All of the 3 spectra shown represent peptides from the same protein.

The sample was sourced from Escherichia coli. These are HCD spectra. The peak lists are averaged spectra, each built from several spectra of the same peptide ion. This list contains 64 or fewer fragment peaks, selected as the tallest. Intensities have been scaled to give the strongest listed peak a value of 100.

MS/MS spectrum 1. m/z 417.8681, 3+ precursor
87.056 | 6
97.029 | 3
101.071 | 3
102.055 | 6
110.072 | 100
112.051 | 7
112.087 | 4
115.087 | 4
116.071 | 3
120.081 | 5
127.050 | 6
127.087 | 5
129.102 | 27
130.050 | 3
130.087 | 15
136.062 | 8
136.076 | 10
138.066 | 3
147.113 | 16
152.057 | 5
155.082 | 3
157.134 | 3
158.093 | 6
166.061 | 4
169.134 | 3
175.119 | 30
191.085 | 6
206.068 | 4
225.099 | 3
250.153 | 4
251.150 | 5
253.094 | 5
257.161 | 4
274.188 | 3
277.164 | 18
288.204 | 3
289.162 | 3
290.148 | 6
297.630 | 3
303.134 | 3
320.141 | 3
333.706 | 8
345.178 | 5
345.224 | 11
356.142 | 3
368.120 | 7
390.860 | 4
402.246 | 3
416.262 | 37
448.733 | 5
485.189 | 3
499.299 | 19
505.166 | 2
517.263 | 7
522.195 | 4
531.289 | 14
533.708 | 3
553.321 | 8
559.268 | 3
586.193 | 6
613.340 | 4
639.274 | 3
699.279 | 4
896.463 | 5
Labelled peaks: {"y1": 175.119, "y2": 274.188, "y3": 345.224, "y4": 416.262, "y5": 553.321, "y5++": 277.164, "y6++": 333.706, "y8": 896.463, "y8++": 448.733, "y9++": 517.263, "y9+++": 345.178, "b3": 356.142, "b5": 586.193, "b6": 699.279, "y1-NH3": 158.093, "y2-NH3": 257.161, "b2-CH4SO": 155.082, "b5-CH4SO": 522.195, "a2": 191.085, "int HD-CO": 225.099, "int LH": 251.150, "int HD": 253.094, "int HDD": 368.120, "imm. H": 110.072, "imm. R-NH3": 112.087}
Peptide: M(ox)AHDDLHAAVR
Chance of being right: 0.99

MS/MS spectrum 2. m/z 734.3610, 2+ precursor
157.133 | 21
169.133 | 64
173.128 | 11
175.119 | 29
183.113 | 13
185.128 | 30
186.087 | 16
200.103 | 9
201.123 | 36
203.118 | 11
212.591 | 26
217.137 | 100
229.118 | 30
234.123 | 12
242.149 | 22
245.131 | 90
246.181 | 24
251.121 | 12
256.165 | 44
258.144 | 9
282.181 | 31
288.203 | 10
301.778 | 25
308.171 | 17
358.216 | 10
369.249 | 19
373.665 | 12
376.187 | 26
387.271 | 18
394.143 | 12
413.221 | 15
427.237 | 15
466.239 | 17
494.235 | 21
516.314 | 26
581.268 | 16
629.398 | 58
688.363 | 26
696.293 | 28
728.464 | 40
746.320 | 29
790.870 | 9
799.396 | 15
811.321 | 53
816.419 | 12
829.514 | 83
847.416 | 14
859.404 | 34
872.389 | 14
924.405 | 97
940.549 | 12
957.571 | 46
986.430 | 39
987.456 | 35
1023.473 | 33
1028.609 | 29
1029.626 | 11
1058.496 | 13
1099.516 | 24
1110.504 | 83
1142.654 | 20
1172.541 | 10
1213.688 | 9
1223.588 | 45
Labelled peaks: {"y1": 175.119, "y3": 466.239, "y4": 581.268, "y5": 696.293, "y6": 811.321, "y7": 924.405, "y8": 1023.473, "y9": 1110.504, "y10": 1223.588, "b2": 245.131, "b3": 358.216, "b4-H2O": 427.237, "a2": 217.137}
Peptide: LMLSVLDDDQYR
Chance of being right: 0.99

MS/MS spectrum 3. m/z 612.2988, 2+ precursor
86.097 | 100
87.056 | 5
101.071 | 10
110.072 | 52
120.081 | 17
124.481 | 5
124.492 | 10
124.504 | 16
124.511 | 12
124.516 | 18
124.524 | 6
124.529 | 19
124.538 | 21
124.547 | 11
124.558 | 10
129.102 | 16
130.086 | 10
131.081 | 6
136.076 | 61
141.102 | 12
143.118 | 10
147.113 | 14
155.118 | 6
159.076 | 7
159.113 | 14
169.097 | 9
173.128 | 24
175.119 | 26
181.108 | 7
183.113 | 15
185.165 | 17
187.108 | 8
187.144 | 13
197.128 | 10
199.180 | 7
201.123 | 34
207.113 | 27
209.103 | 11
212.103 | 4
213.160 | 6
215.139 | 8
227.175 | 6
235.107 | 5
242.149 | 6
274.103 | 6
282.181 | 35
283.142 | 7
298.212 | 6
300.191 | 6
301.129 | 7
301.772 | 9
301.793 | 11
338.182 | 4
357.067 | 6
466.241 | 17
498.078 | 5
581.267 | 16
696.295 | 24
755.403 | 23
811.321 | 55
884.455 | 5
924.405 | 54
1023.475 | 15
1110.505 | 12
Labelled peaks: {"y1": 175.119, "y2": 338.182, "y3": 466.241, "y4": 581.267, "y5": 696.295, "y6": 811.321, "y7": 924.405, "y8": 1023.475, "y9": 1110.505, "b2": 201.123, "b3": 300.191, "b2-H2O": 183.113, "b3-H2O": 282.181, "a2": 173.128, "int SV-CO": 159.113, "int SV-H2O": 169.097, "int VL-CO": 185.165, "int SV": 187.108, "int VL": 213.160, "imm. L/I": 86.097, "imm. Q": 101.071, "imm. Y": 136.076}
Peptide: LSVLDDDQYR
Chance of being right: 0.99

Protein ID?
Tryptophan biosynthesis protein TrpCF (trpC, P00909).

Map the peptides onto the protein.
LMLSVLDDDQYR (137-148), LSVLDDDQYR (139-148), MAHDDLHAAVR (241-251).

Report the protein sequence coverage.
In residues: 23 of 453, or 5%.